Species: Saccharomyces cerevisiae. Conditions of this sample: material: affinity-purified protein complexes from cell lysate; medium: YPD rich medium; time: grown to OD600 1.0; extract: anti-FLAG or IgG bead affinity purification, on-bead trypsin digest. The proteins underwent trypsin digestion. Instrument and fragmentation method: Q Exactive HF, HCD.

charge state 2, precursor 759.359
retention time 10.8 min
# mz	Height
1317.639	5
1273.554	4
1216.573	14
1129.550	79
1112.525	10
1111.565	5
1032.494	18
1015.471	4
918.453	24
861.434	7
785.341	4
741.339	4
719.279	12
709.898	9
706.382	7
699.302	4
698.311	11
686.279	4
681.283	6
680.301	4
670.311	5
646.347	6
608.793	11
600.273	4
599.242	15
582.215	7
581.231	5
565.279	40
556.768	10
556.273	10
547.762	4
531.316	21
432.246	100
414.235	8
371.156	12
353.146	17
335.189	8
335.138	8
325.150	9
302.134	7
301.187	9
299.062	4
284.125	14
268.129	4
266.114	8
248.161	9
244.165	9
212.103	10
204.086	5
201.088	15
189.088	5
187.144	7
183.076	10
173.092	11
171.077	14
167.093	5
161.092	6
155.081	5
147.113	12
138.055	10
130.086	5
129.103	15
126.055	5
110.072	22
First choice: EATSPNGTNDVPSTK
Match confidence: 99%
Modifications: none
Monoisotopic mass: 1516.7005 Da
Intensity explained: 70%
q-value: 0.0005
Protein: Imidazoleglycerol-phosphate dehydratase (HIS3, P06633)
Protein positions: 202-216
Species: Saccharomyces cerevisiae
Measured neutral mass: 1516.703 Da
Order taken from the database: E1-A2, T8-N9
Fragment annotation: 129.10 [y1-H2O], 130.09 [y1-NH3], 147.11 [y1], 161.09 [internal-TS-CO], 171.08 [internal-TS-H2O], 173.09 [a2], 183.08 [b2-H2O], 189.09 [internal-TS], 201.09 [b2], 212.10 [internal-PN], 248.16 [y2], 284.13 [b3-H2O], 302.13 [b3], 335.19 [y3], 371.16 [b4-H2O], 414.24 [y4-H2O], 432.25 [y4], 531.32 [y5], 556.27 [y11-H2O^2], 556.77 [y11-NH3^2], 565.28 [y11^2], 599.24 [internal-PNGTND], 608.79 [y12^2], 646.35 [y6], 861.43 [y8], 918.45 [y9], 1015.47 [y10-NH3], 1032.49 [y10], 1112.53 [y11-NH3], 1129.55 [y11], 1216.57 [y12], 1317.64 [y13]